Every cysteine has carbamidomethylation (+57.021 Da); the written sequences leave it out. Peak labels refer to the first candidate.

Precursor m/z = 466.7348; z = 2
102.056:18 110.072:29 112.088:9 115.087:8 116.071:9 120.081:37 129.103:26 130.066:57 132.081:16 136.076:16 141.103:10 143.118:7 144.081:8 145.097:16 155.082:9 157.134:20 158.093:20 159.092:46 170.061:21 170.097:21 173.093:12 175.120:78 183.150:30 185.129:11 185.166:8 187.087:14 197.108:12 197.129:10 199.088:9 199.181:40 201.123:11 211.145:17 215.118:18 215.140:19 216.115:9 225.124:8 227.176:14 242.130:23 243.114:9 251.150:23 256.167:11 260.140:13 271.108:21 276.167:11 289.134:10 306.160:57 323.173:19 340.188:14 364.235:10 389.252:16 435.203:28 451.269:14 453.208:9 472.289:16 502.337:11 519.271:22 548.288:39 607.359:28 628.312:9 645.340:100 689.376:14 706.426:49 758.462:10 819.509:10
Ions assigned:
| m/z | ion |
|---|---|
| 175.120 | y1 |
| 306.160 | y2 |
| 435.203 | y3 |
| 548.288 | y4 |
| 645.340 | y5 |
| 323.173 | y5++ |
| 158.093 | y1-NH3 |
| 289.134 | y2-NH3 |
| 628.312 | y5-NH3 |
| 260.140 | a2 |
| 340.188 | int PLE |
| 102.056 | imm E |
| 112.088 | imm R-NH3 |
| 159.092 | imm W |
Possible peptides: {"WTPLEMR": "firm, 99%"}
Matched intensity: 35%
Backbone bonds with an ion: 5 of 6
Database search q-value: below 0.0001
Organism: Neurospora crassa
Neutral mass: 931.455 Da

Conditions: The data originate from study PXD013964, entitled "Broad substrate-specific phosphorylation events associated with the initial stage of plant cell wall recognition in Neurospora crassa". The sample is from Neurospora crassa. Conditions of this sample: strain: FGSC 2489; genotype: wild type; medium: Vogel's salts, pre-grown on 2% sucrose; treatment: D-xylose; dose: 2 mM; time: 2 minute. Digestion: trypsin. What were the spectra measured on? Q Exactive.